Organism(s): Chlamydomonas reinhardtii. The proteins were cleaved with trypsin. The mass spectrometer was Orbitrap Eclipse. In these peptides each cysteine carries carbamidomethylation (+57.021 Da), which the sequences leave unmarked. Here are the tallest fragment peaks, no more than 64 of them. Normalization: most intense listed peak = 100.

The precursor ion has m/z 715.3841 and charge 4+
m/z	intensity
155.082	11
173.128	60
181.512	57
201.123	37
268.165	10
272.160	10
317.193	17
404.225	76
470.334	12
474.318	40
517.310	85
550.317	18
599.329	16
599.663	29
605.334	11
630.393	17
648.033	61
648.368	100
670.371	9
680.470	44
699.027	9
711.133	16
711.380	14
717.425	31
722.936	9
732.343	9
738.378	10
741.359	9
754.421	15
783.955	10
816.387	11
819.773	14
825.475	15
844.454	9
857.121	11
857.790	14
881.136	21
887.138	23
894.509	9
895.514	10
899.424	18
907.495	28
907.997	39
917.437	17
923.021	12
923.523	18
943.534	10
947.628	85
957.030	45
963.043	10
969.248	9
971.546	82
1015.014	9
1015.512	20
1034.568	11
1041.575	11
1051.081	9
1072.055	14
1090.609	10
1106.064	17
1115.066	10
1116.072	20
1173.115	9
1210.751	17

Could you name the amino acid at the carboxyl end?
R, that is, arginine.

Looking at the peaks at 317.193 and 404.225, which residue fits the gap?
Taking the difference yields 87.032, in agreement with serine (S), residue mass 87.032.

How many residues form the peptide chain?
Peptide length = 29 residues.

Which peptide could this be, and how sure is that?
SLAGPEGFGTPGSQQPHPGLLLSLLSAAR
Match probability: 99%

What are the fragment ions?
ion	m/z
GP internal	155.082
a(2)	173.128
b(2)	201.123
PGL internal	268.165
b(3)	272.160
y(3)	317.193
y(4)	404.225
y(5)	517.310
y(6)	630.393
y(19)^3	648.033
y(19)^3 M+1	648.368
prec-NH3^4	711.133
prec-NH3^4 M+1	711.380
y(7)	717.425
y(14)^2	722.936
b(8)-H2O	741.359
b(9)	816.387
y(17)^2	894.509
b(10)-H2O	899.424
b(10)	917.437
y(18)^2	923.021
y(18)^2 M+1	923.523
y(19)^2	971.546
b(21)^2	1015.014
b(21)^2 M+1	1015.512
y(21)-H2O^2	1041.575
b(23)-H2O^2	1106.064
b(23)^2	1115.066
y(12)	1210.751
Apparently also in the isolation window: GVVNRDIKLENTLLTM[Oxidation]VPGLPLPLLK (4+), giving y(4) 470.334, y(6) 680.470, b(7) 754.421, y(9) 947.628